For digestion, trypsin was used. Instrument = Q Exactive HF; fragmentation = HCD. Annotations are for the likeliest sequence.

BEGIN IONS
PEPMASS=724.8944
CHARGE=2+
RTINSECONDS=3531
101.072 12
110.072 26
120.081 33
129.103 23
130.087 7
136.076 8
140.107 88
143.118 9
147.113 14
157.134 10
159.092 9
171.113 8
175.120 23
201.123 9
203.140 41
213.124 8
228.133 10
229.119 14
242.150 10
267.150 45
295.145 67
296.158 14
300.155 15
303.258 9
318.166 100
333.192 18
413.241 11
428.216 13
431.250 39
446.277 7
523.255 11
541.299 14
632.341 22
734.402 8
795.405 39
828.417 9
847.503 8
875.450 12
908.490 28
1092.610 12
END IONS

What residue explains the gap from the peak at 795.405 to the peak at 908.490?
Difference 113.085, in line with leucine or isoleucine (L/I) (residue mass 113.084).

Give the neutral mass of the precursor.
1447.774 Da [(m/z − 1.00728) × 2].

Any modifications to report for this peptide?
Yes, report propionylation on K4.

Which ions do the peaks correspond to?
[(147.11, "y1 +K"), (333.19, "y2 +W"), (446.28, "y3 +L"), (632.34, "y5 +GE"), (795.41, "y6 +Y"), (908.49, "y7 +I"), (1092.61, "y8 +K[Propionyl]"), (229.12, "b2 +ID"), (541.30, "b4 +QK[Propionyl]"), (129.10, "y1-H2O"), (130.09, "y1-NH3"), (201.12, "a2"), (300.16, "internal GEL"), (428.22, "internal DQK[Propionyl]"), (101.07, "Q immonium"), (136.08, "Y immonium"), (159.09, "W immonium")]

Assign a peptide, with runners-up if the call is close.
IDQK[Propionyl]IYGELWK
Probability correct: 0.90

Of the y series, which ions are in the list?
y1, y2, y3, y5, y6, y7 and y8.

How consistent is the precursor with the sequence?
The mass error is +2.2 ppm, as the calculated m/z is 724.8928.

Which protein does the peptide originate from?
Protein MEMO1 (MEMO1, Q9Y316), residues 105 to 115.

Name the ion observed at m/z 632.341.
The ion at m/z 632.341 is y5, corresponding to the last 5 residues (GELWK), charge 1+.